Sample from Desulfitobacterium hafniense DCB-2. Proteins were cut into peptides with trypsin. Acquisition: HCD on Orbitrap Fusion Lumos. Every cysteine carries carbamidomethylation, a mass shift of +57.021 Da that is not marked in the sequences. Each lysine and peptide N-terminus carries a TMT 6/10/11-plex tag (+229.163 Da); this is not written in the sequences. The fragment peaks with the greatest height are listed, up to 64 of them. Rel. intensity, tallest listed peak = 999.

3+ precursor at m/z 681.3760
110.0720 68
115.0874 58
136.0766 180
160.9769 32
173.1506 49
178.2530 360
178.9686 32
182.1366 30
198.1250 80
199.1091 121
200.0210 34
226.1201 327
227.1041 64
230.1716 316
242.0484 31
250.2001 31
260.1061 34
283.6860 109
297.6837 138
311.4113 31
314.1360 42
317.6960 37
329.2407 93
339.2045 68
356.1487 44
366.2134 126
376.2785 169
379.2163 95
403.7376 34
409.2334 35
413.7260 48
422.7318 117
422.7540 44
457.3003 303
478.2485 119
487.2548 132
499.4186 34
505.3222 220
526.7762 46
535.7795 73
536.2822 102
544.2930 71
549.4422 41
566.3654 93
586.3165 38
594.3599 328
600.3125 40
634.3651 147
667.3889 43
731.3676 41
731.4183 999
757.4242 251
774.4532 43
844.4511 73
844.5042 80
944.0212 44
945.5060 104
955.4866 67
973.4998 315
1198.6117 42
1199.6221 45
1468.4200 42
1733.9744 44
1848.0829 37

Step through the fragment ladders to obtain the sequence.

The 3+ precursor ion, m/z 681.3760, has neutral mass 2041.106 Da.

Start at 19.018 (water plus a proton) and follow the y series from the C-terminus:
y1 376.2785: +357.2607 = K(+229.16)
y2 505.3222: +129.0437 = E
y3 634.3651: +129.0429 = E
y4 731.4183: +97.0532 = P
y5 844.5042: +113.0859 = L/I
Final y -> MH+: 1197.61 = a gap, not read here

b series, read from the N-terminus, beginning at a proton (1.007):
b1 329.2407: +328.2334 = V with the terminal +229.16
b2 457.3003: +128.0596 = Q
b3 594.3599: +137.0596 = H
b4 757.4242: +163.0643 = Y
b5 844.4511: +87.0269 = S
b6 973.4998: +129.0487 = E
b8 1198.6117: +225.1119 = possibly P + Q (order not shown)

These steps get as far as VQHYSE[225.1119]LPEEK, leaving the gaps open. Leu and Ile weigh the same, so both are written L.

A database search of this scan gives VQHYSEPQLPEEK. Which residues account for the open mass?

225.1119 Da is PQ, whose residues add up to 225.111.
Total: 2041.089 Da calculated, 2041.106 Da from the precursor.

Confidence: 99%
Fragment assignments:
| m/z | ion |
|---|---|
| 376.2785 | y1 |
| 505.3222 | y2 |
| 634.3651 | y3 |
| 731.4183 | y4 |
| 366.2134 | y4(2+) |
| 844.5042 | y5 |
| 422.7540 | y5(2+) |
| 329.2407 | b1 |
| 457.3003 | b2 |
| 594.3599 | b3 |
| 297.6837 | b3(2+) |
| 757.4242 | b4 |
| 379.2163 | b4(2+) |
| 844.4511 | b5 |
| 422.7318 | b5(2+) |
| 973.4998 | b6 |
| 487.2548 | b6(2+) |
| 535.7795 | b7(2+) |
| 1198.6117 | b8 |
| 413.7260 | b5-H2O(2+) |
| 955.4866 | b6-H2O |
| 478.2485 | b6-H2O(2+) |
| 526.7762 | b7-H2O(2+) |
| 566.3654 | a3 |
| 945.5060 | a6 |
| 198.1250 | internal PQ-CO |
| 199.1091 | internal EP-CO |
| 226.1201 | internal PQ |
| 227.1041 | internal EP |
| 314.1360 | internal SEP |
| 339.2045 | internal PQL |
| 356.1487 | internal PEE |
| 110.0720 | imm(H) |
| 136.0766 | imm(Y) |
| 230.1716 | intact tag |
| 1199.6221 | b8 M+1 |